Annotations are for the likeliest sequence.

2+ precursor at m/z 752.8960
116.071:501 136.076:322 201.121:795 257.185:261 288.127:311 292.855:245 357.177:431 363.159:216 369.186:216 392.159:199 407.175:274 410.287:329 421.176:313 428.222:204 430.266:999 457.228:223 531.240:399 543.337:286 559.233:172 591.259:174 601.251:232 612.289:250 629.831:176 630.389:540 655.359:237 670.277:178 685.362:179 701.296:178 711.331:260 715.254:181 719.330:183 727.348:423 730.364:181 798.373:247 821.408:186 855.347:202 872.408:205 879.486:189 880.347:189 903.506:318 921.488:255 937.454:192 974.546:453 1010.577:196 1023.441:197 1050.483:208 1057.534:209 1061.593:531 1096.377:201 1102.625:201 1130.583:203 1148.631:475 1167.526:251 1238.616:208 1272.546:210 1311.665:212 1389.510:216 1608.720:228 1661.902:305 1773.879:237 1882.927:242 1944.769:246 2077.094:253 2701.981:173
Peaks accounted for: 430.266 y4, 630.389 y6 +SL, 903.506 y9 +SSV, 974.546 y10 +A, 1061.593 y11 +S, 1148.631 y12 +S, 357.177 b3 +DLQ, 531.240 b5 +SS, 1130.583 y12-H2O, 629.831 y13-H2O++, 1057.534 b11-H2O, 201.121 a2
Leading candidate: DLQSSASSVSLPSVK, 90%
Mods: none | Formula: C63H109N17O25 | Calculated mass: 1503.7781 Da | Matched intensity: 31% | Protein match: E3 ubiquitin-protein ligase RNF19A (RNF19A, Q9NV58) | Position in protein: 43-57 | Organism: Homo sapiens | Measured neutral mass: 1503.777 Da | Residues whose order the peaks leave open: D1-Q3, S7-V9, S10-L11, P12-K15

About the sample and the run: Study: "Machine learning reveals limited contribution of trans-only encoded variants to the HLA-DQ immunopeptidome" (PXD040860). The sample originates from Homo sapiens. The sample: run type: fraction series; strain: IHW09052; material: HLA-homozygous B lymphoblastoid cells; medium: RPMI with 15% fetal bovine serum and sodium pyruvate; extract: HLA-DQ-bound peptides (SPVL3 antibody affinity eluate); fraction: RP-HPLC fraction 20. Enzyme: none (no digestion step). The instrument was TripleTOF 5600.